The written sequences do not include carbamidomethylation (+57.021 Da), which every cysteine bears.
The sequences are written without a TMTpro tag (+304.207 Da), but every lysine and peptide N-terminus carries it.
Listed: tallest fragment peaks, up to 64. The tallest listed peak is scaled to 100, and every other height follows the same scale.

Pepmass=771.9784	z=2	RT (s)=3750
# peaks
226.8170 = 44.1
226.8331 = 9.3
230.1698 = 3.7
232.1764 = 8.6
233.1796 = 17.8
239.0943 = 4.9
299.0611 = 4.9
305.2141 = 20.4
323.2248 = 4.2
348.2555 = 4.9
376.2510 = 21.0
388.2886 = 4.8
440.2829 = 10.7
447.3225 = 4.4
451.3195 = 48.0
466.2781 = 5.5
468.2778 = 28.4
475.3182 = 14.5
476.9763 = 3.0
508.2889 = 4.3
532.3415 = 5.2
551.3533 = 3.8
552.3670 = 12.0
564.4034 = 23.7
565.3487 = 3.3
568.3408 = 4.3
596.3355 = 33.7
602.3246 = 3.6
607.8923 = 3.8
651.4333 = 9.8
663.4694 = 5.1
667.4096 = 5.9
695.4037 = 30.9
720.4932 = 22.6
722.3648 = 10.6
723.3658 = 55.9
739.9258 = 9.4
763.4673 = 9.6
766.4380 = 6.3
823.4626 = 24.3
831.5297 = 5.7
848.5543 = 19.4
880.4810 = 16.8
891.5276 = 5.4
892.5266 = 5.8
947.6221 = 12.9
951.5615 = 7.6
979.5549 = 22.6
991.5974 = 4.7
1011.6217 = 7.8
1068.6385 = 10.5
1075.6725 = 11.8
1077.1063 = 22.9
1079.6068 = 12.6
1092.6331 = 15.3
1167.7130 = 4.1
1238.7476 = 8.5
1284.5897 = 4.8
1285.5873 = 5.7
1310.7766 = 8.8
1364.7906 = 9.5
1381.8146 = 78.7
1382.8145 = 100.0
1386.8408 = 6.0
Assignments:
- whole tag, 305.2141
- a1, 440.2829
- y1, 451.3195
- b1, 468.2778
- y2, 564.4034
- a2, 568.3408
- b2, 596.3355
- y3, 663.4694
- a3, 667.4096
- b3, 695.4037
- y4, 720.4932
- p-NH3++, 763.4673
- b4, 823.4626
- y5-NH3, 831.5297
- y5, 848.5543
- b5, 880.4810
- y6, 947.6221
- a6, 951.5615
- b6, 979.5549
- y7, 1075.6725
- b7, 1092.6331
Sequence: YQVQGVLK
P(correct): 99%
Modified residues: only the fixed ones | Elemental formula: C59[13C]14H121N13[15N]4O18 | Calculated monoisotopic mass: 1541.9427 Da | Precursor error: -0.3 ppm | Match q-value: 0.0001 | Protein: EcxA zinc-binding domain-containing protein (Bd3137, Q6MIL8) | Residues: 1109-1116 | Organism: Bdellovibrio bacteriovorus | Neutral mass: 1541.942 Da | Order not fixed by the main ion series: none

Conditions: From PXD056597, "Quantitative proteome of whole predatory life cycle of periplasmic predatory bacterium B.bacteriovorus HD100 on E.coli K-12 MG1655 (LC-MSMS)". organism=Bdellovibrio bacteriovorus HD100. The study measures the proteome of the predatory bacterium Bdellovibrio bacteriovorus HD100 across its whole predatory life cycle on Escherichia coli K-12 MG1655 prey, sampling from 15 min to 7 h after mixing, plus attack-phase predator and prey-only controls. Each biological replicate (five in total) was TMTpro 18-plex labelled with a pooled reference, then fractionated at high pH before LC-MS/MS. Experimental condition: strain: HD100 and K-12 MG1655; material: cell pellet; genotype: wild type; medium: Ca/HEPES buffer. Proteins were digested with trypsin. Data were collected on Orbitrap Fusion Lumos.